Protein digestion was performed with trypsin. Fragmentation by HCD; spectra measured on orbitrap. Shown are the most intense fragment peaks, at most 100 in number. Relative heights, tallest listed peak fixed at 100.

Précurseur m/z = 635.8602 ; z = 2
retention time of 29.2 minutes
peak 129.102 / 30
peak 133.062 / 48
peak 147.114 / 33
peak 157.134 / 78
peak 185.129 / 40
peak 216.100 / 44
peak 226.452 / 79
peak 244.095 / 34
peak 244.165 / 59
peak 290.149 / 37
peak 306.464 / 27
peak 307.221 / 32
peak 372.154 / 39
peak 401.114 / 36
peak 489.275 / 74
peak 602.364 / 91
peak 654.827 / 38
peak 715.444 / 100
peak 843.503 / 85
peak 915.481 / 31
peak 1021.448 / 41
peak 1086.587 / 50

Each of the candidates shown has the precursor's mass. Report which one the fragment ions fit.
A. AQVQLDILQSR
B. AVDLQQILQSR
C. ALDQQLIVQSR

(C)
b and y ions matched in the spectrum: 0 for A, 0 for B and 6 for C.

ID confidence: 99%
Explained peaks:
- 157.13: a2
- 185.13: b2
- 216.10: int QS
- 489.28: y4
- 602.36: y5
- 715.44: y6
- 843.50: y7
- 1086.59: y9